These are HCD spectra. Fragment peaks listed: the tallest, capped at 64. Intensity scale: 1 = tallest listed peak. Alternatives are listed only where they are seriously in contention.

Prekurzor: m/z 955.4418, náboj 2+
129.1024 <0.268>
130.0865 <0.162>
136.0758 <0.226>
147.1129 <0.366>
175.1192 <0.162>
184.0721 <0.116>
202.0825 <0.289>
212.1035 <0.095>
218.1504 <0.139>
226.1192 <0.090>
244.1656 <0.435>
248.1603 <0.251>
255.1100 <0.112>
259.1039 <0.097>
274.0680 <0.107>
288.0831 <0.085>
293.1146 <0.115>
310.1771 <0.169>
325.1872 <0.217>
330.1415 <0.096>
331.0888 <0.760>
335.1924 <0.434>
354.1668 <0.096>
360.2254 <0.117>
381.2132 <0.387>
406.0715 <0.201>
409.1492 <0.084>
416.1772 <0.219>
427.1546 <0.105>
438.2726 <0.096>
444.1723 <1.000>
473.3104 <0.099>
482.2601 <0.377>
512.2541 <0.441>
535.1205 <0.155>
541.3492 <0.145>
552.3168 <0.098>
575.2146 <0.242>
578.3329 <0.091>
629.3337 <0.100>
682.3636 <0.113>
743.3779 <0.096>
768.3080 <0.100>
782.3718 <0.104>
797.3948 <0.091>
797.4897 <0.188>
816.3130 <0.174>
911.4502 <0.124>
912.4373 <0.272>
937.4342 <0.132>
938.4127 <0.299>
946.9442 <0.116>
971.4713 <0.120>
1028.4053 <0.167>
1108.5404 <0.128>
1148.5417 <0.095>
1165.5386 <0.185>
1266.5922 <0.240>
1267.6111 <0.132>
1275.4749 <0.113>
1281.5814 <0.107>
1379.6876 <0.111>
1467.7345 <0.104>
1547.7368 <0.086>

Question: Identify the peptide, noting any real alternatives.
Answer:
* GGSAGNSLTGHNNNFFSTK [99%]

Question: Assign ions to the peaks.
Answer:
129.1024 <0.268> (y1-H2O)
130.0865 <0.162> (y1-NH3)
136.0758 <0.226> (unknown)
147.1129 <0.366> (y1)
175.1192 <0.162> (unknown)
184.0721 <0.116> (b3-H2O)
202.0825 <0.289> (b3)
212.1035 <0.095> (unknown)
218.1504 <0.139> (unknown)
226.1192 <0.090> (unknown)
244.1656 <0.435> (unknown)
248.1603 <0.251> (y2)
255.1100 <0.112> (b4-H2O)
259.1039 <0.097> (int GNS)
274.0680 <0.107> (unknown)
288.0831 <0.085> (unknown)
293.1146 <0.115> (unknown)
310.1771 <0.169> (unknown)
325.1872 <0.217> (unknown)
330.1415 <0.096> (b5)
331.0888 <0.760> (unknown)
335.1924 <0.434> (y3)
354.1668 <0.096> (unknown)
360.2254 <0.117> (unknown)
381.2132 <0.387> (unknown)
406.0715 <0.201> (unknown)
409.1492 <0.084> (unknown)
416.1772 <0.219> (unknown)
427.1546 <0.105> (b6-NH3)
438.2726 <0.096> (unknown)
444.1723 <1.000> (unknown)
473.3104 <0.099> (unknown)
482.2601 <0.377> (y4)
512.2541 <0.441> (unknown)
535.1205 <0.155> (unknown)
541.3492 <0.145> (unknown)
552.3168 <0.098> (unknown)
575.2146 <0.242> (unknown)
578.3329 <0.091> (unknown)
629.3337 <0.100> (y5)
682.3636 <0.113> (unknown)
743.3779 <0.096> (y6)
768.3080 <0.100> (unknown)
782.3718 <0.104> (y14-NH3(2+))
797.3948 <0.091> (unknown)
797.4897 <0.188> (unknown)
816.3130 <0.174> (unknown)
911.4502 <0.124> (unknown)
912.4373 <0.272> (unknown)
937.4342 <0.132> (unknown)
938.4127 <0.299> (unknown)
946.9442 <0.116> (prec-NH3(2+))
971.4713 <0.120> (y8)
1028.4053 <0.167> (unknown)
1108.5404 <0.128> (unknown)
1148.5417 <0.095> (unknown)
1165.5386 <0.185> (y10)
1266.5922 <0.240> (y11)
1267.6111 <0.132> (unknown)
1275.4749 <0.113> (unknown)
1281.5814 <0.107> (b14)
1379.6876 <0.111> (y12)
1467.7345 <0.104> (unknown)
1547.7368 <0.086> (unknown)